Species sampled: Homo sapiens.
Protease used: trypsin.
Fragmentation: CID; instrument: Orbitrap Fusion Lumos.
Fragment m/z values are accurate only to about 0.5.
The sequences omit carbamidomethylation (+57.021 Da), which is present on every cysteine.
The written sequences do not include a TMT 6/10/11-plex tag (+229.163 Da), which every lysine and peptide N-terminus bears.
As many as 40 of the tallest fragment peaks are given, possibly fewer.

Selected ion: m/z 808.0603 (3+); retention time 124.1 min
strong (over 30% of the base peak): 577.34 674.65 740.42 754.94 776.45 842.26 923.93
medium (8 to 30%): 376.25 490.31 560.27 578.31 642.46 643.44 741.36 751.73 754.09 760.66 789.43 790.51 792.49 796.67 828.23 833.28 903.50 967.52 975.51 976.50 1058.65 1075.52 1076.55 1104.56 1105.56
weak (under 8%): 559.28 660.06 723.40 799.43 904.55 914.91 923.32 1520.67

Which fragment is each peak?
- y1, 376.25
- y2, 490.31
- y3-H2O, 559.28
- y3-NH3, 560.27
- y3, 577.34
- y3 M+1, 578.31
- b4, 642.46
- b4 M+1, 643.44
- y9²⁺, 660.06
- b9²⁺, 674.65
- y4-NH3, 723.40
- y4, 740.42
- y4 M+1, 741.36
- b11²⁺, 760.66
- b5, 789.43
- b12²⁺, 842.26
- y5, 903.50
- y5 M+1, 904.55
- b13²⁺, 923.32
- b6, 975.51
- b6 M+1, 976.50
- y7, 1075.52
- y7 M+1, 1076.55
- b7, 1104.56
- b7 M+1, 1105.56

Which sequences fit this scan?
VEAIM[+15.9949]WENEGDYYSNK (near certain, 99%)

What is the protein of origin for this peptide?
GTPase IMAP family member 6 (GIMAP6, Q6P9H5), residues 219 to 234.

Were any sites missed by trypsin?
No, none.

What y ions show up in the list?
y1, y2, y3, y4, y5, y7 and y9.